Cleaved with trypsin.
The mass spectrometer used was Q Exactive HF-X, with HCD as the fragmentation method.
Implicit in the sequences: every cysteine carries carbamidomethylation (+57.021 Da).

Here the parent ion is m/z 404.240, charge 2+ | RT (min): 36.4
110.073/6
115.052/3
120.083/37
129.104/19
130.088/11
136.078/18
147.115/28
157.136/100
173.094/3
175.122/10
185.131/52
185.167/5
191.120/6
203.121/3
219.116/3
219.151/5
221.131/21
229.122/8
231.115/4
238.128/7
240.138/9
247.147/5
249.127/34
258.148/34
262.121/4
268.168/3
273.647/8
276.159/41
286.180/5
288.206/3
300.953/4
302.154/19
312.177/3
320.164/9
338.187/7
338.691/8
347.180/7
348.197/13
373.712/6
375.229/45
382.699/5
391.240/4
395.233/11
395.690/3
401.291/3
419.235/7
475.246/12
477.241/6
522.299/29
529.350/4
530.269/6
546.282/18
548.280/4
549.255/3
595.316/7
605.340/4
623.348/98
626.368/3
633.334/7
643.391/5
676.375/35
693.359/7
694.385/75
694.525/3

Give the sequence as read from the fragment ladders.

The precursor at m/z 404.240, charge 2+, has a neutral mass of 806.465 Da.

y ions, from the C-terminus, starting at water plus a proton (19.018):
y1 147.115: +128.097 = K
y2 276.159: +129.044 = E
y3 375.229: +99.070 = V
y4 522.299: +147.070 = F
y5 623.348: +101.049 = T
y6 694.385: +71.037 = A
Taking the last y ion from MH+ leaves 113.09 = L/I

b ions read from the N-terminal end; the starting point is a proton (1.007):
b2 185.131: +184.124 = a gap consistent with A + L/I
b3 286.180: +101.049 = T

matched_peptide = LATFVEK; calculated_mass = 806.454 Da. The ladders do not distinguish L from I.

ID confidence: secure, 99%
Fragment annotation: 120.083 = imm. F | 129.104 = y1-H2O | 130.088 = y1-NH3 | 147.115 = y1 | 157.136 = a2 | 173.094 = int AT | 185.131 = b2 | 219.151 = int FV-CO | 221.131 = int TF-CO | 229.122 = int VE | 231.115 = int TF-H2O | 247.147 = int FV | 249.127 = int TF | 258.148 = y2-H2O | 268.168 = b3-H2O | 276.159 = y2 | 286.180 = b3 | 302.154 = int ATF-H2O | 312.177 = y5++ | 320.164 = int ATF | 338.691 = y6-H2O++ | 348.197 = int TFV | 375.229 = y3 | 395.233 = parent-H2O++ | 419.235 = int ATFV | 477.241 = int TFVE | 522.299 = y4 | 605.340 = y5-H2O | 623.348 = y5 | 676.375 = y6-H2O | 694.385 = y6